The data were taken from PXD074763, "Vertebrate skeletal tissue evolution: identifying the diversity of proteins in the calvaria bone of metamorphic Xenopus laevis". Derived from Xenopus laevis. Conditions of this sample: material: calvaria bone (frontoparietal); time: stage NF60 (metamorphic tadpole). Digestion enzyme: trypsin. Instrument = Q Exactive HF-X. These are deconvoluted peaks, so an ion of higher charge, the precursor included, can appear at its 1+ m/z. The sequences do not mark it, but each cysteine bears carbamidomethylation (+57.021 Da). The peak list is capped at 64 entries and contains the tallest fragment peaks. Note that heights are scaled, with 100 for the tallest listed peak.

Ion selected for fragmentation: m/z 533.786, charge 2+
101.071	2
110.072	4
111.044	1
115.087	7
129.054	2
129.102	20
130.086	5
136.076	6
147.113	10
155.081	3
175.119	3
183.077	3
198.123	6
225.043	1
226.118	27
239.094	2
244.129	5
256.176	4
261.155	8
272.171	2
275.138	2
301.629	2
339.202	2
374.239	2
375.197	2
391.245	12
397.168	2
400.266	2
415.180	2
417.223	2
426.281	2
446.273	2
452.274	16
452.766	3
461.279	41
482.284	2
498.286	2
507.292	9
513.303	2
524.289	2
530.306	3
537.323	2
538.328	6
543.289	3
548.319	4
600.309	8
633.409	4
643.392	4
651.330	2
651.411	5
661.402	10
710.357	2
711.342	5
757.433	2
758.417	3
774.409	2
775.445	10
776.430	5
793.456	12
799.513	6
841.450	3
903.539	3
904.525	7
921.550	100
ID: [Delta:H(2)C(2)]-AQIQGPANNK
Certainty: 90%
Runners-up: -
Monoisotopic mass: 1065.5567 Da
Bonds covered: 7 of 9
Peak labels:
mz,ion
101.071,Imm-Q
129.102,y1-H2O
130.086,y1-NH3
147.113,y1
198.123,a2
226.118,b2
244.129,y2-NH3
261.155,y2
339.202,b3
375.197,y3
543.289,y5
600.309,y6
711.342,y7-NH3
841.450,y8